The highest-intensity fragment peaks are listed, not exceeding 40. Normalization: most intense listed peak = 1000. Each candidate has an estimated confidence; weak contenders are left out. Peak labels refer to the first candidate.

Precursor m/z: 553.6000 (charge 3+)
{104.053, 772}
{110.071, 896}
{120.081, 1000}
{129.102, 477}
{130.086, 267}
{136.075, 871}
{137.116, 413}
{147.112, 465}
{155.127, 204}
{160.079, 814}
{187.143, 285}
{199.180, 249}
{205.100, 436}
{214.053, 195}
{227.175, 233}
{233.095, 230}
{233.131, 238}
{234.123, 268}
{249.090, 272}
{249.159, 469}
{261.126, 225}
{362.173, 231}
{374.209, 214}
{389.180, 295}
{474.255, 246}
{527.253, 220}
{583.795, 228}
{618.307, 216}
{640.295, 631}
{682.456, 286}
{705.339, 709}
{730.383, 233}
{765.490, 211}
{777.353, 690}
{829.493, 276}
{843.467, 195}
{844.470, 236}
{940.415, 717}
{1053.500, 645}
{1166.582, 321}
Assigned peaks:
147.112 → y1
640.295 → y6
777.353 → y7
389.180 → y7(2+)
940.415 → y8
1053.500 → y9
527.253 → y9(2+)
1166.582 → y10
583.795 → y10(2+)
233.095 → b2
129.102 → y1-18
130.086 → y1-17
705.339 → y12-17(2+)
205.100 → a2
199.180 → internal LL-28
227.175 → internal LL
233.131 → internal M[Oxidation]L-28
249.090 → internal TM[Oxidation]
261.126 → internal M[Oxidation]L
362.173 → internal TM[Oxidation]L
374.209 → internal M[Oxidation]LL
104.053 → imm M
110.071 → imm H
136.075 → imm Y
Best hit: MTM[Oxidation]LLLYHSTMSSK (possible); else M[Oxidation]TMLLLYHSTMSSK (possible)
Localization is not certain.
Protein match: Nuclear mitotic apparatus protein 1 (NUMA1, Q14980)
Position in protein: 98-111
Species: Homo sapiens
Precursor neutral mass: 1657.778 Da

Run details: The sample originates from Homo sapiens. Recorded for this sample: strain: HEK293; material: cells; method: SILAC labelling; fraction: 14. enzyme=trypsin. Fragmentation used: HCD.